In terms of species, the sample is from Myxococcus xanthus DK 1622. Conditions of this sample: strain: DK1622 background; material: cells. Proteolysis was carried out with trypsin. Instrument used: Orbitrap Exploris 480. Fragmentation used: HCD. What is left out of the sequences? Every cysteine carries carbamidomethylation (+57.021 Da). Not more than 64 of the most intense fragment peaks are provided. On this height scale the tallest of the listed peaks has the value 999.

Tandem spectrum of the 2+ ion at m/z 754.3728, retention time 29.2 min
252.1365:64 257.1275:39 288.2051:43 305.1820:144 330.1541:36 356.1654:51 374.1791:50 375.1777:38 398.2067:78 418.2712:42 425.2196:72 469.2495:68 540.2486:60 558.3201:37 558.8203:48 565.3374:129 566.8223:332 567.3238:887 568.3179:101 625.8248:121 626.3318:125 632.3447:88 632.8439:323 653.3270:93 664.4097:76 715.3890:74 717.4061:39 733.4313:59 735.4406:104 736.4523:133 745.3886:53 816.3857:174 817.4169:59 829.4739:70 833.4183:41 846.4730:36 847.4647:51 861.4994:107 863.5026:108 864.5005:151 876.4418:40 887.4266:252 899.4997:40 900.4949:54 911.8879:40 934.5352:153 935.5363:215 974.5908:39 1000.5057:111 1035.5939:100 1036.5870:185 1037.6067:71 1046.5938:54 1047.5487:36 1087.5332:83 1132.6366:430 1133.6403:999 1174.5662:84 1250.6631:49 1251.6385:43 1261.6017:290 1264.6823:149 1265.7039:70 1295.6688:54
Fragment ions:
1261.6017,y11
887.4266,y7
816.3857,y6
1000.5057,y8
653.3270,y5
1174.5662,y10
1087.5332,y9
425.2196,y3
540.2486,y4
Sequences that fit:
- VFSSSLAYLDSYR: confident
Elemental formula: C69H102N16O22
Theoretical neutral mass: 1506.7355 Da
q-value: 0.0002
Species: Myxococcus xanthus
Order not shown by the fragments: V1-F2, S11-R13